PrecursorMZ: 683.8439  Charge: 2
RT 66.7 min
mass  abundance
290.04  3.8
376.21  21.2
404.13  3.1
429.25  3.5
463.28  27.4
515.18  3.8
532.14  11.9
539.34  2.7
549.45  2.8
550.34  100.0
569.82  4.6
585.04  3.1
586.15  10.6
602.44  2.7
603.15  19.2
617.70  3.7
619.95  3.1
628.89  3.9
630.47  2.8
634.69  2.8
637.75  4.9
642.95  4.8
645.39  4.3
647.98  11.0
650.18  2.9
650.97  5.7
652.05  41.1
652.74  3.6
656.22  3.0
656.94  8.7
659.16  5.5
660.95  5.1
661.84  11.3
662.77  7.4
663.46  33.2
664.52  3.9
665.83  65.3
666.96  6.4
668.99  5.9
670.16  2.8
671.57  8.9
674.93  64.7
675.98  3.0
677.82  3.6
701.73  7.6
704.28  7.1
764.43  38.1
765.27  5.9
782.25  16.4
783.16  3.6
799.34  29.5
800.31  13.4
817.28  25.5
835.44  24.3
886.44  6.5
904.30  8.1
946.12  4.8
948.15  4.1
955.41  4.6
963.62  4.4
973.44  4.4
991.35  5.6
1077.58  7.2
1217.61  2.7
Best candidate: C(cam)ENQATISSK(tmt) [firm, 99%]
Mass error: -2.1 ppm
Share of listed intensity explained: 60%
Bonds covered: 8 of 9
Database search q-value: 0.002
Protein: Albumin (Alb, P02770)
Protein positions: 289-298
Stretches of unproven order: C1-E2
Peak labels:
550.34: y3
674.93: parent-H2O++
764.43: y5
663.46: y4
799.34: b7-H2O
463.28: y2
817.28: b7
835.44: y6
376.21: y1
603.15: b5
532.14: b4
586.15: b5-NH3
904.30: b8
1077.58: y8
704.28: b6
765.27: y5 isotope
991.35: b9
973.44: b9-H2O
963.62: y7
645.39: y4-H2O
664.52: y4 isotope
515.18: b4-NH3
290.04: b2
404.13: b3
539.34: y8++

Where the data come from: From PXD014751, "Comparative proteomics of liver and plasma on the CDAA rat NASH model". Taxon: Rattus norvegicus. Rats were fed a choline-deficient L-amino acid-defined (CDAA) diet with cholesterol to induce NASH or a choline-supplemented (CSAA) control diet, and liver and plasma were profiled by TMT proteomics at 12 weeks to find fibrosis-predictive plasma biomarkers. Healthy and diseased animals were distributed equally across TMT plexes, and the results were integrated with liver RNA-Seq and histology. Protein digestion was performed with trypsin. Acquisition: CID on Orbitrap Fusion Lumos. Fragment masses are of low resolution, good to about 0.5 m/z.